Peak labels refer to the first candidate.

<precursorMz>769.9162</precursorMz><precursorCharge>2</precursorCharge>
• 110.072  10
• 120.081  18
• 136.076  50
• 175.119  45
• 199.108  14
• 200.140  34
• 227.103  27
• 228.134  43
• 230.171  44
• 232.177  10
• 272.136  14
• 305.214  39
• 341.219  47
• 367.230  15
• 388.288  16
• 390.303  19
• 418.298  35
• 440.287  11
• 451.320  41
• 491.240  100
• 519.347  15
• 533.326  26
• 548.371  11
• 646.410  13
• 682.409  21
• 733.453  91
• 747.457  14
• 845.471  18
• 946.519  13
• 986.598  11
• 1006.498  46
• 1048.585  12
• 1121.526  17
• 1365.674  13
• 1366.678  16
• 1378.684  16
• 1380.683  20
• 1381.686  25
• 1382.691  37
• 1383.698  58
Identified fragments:
* 491.240 = y4
* 1006.498 = y9
* 175.119 = y1
* 305.214 = whole tag
* 418.298 = b1
* 533.326 = b2
* 390.303 = a1
* 1121.526 = y10
* 272.136 = y2-NH3
* 747.457 = b4
* 646.410 = b3
* 1048.585 = b7
Proposed peptides:
  [+304.2071]-IDITVSDAMNR, probability 0.99
Molecular formula: C58[13C]7H112N16[15N]2O22S; Theoretical neutral mass: 1537.8095 Da; Share of listed intensity explained: 34%; Bonds covered: 6 of 10; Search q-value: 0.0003; Precursor neutral mass: 1537.818 Da; Order taken from the database: V5-D7, A8-N10

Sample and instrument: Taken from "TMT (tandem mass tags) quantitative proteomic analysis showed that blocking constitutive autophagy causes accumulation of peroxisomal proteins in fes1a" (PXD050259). Sample species: Arabidopsis thaliana. Enzyme used for proteolysis: trypsin. The spectra come from Q Exactive HF, and fragmentation was by HCD.